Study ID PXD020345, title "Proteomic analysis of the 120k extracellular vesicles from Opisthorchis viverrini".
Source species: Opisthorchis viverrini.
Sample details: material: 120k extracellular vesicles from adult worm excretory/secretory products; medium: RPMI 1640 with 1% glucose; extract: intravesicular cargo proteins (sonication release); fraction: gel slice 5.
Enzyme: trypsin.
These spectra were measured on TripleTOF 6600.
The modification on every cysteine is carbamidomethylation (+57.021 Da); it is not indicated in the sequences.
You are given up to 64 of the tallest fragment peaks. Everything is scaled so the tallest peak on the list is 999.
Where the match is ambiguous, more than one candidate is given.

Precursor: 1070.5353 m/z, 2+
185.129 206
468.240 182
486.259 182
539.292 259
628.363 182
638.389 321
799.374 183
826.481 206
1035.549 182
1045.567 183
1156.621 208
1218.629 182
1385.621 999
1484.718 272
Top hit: GTVEVVAVNDPFIDLNYM(+15.99)K
Match probability: 60%
Next best: something else (40%)
Fragment ions:
ion	m/z
y11	1385.621
y12	1484.718
y6	799.374
b5-H2O	468.240
b5	486.259